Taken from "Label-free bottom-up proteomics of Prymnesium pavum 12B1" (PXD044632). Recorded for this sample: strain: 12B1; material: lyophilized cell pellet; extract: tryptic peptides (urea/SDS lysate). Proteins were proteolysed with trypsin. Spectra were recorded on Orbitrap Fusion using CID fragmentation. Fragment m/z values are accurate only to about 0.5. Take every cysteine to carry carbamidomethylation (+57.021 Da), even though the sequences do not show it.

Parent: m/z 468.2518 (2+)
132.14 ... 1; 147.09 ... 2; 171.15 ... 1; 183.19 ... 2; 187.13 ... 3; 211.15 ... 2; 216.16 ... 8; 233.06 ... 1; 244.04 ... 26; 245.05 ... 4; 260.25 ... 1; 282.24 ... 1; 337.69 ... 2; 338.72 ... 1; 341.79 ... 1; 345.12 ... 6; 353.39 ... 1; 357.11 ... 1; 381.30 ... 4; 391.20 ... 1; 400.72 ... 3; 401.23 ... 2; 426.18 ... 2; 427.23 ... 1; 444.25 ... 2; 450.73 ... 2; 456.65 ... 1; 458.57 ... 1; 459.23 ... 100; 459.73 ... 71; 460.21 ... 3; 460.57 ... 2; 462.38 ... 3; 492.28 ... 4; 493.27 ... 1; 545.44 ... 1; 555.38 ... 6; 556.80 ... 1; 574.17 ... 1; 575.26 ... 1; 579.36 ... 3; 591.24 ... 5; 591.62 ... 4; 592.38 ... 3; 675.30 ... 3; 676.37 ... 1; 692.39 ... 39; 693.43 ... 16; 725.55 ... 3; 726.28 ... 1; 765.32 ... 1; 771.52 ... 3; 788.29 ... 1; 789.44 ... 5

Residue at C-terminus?
Lysine [K].

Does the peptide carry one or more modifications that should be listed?
No modification to report.

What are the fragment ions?
147.09 → y1 +K
492.28 → y4 +TML
591.24 → y5 +V
692.39 → y6 +T
244.04 → b2 +GW
345.12 → b3 +T
789.44 → b7
675.30 → y6-17
426.18 → b4-18
771.52 → b7-18
216.16 → a2
459.23 → precursor-18^2+
493.27 → y4 iso1
693.43 → y6 iso1

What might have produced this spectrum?
GWTVTMLK (0.99)